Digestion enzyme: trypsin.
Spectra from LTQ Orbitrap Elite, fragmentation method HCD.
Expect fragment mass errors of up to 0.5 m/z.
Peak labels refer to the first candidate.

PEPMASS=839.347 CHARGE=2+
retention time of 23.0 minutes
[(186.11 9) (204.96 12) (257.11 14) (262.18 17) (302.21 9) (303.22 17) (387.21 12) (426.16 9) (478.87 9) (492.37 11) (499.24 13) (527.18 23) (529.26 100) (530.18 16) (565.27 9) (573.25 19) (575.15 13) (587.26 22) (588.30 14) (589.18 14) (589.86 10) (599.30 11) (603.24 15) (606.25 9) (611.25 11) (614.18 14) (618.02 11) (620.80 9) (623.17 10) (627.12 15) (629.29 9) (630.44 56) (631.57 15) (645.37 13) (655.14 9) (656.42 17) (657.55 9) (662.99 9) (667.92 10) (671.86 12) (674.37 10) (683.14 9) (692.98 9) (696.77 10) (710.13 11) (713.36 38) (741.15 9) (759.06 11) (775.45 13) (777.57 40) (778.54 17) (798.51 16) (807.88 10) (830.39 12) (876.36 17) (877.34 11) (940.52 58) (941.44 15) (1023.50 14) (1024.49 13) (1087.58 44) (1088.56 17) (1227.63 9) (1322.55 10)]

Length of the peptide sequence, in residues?
The peptide has 14 residues.

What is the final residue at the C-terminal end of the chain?
Arginine (R)

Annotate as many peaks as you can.
303.22 → y(2)+ +QR
529.26 → y(4)+ +PE
630.44 → y(5)+ +T
777.57 → y(6)+ +M(+15.99)
940.52 → y(7)+ +Y
1087.58 → y(8)+ +F
618.02 → y(9)++ +M(+15.99)
387.21 → b(4)+
426.16 → b(5)-H2O+
573.25 → b(6)-H2O+
830.39 → p-H2O++
530.18 → y(4)+ isotope
631.57 → y(5)+ isotope
778.54 → y(6)+ isotope
941.44 → y(7)+ isotope
1088.56 → y(8)+ isotope

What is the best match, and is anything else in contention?
VGDDGM(+15.99)FYM(+15.99)TPEQR (prob. 0.99)

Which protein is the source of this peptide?
Extracellular solute-binding protein family 1 (Ccel_0150, B8I4I4, Ruminiclostridium cellulolyticum), residues 403 to 416.

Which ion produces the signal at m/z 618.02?
mz=618.02; ion=y(9)++; description=the last 9 residues (MFYMTPEQR), charge 2+

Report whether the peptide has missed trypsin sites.
None present.